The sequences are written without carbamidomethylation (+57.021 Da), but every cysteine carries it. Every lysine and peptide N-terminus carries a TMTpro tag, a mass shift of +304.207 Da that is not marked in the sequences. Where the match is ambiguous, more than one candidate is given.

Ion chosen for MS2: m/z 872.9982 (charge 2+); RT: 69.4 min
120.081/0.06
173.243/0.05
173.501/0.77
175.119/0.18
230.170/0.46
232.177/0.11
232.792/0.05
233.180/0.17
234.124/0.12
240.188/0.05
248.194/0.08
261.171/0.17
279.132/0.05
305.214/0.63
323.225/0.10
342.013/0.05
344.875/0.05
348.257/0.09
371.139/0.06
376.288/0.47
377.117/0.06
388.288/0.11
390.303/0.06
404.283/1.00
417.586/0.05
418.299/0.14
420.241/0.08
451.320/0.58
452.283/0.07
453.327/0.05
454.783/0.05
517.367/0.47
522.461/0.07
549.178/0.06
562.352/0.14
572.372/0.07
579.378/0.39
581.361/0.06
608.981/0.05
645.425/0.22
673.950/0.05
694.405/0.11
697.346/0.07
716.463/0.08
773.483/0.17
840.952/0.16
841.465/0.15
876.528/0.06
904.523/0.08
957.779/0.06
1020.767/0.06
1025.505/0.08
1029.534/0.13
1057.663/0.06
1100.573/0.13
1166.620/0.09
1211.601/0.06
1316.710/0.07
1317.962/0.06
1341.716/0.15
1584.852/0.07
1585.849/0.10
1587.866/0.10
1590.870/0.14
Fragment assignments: 120.08 = immonium F, 305.21 = whole tag, 376.29 = a1, 404.28 = b1, 451.32 = y1, 517.37 = b2, 562.35 = y2-NH3, 579.38 = y2, 645.43 = b3, 694.41 = y3, 716.46 = b4, 773.48 = b5, 876.53 = a6, 904.52 = b6, 1029.53 = y6, 1100.57 = y7, 1166.62 = b8, 1211.60 = y8-NH3, 1341.72 = y9
Top candidate: VIQAGMFDQK - firm
Precursor error: -1.2 ppm
Cleavages seen: 9 of 9
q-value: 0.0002

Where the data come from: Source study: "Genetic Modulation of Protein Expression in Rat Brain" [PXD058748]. This sample is of Rattus norvegicus origin. Experimental condition: material: whole brain. Enzymatic digestion was performed using trypsin. Recorded with HCD fragmentation (instrument: Orbitrap Fusion).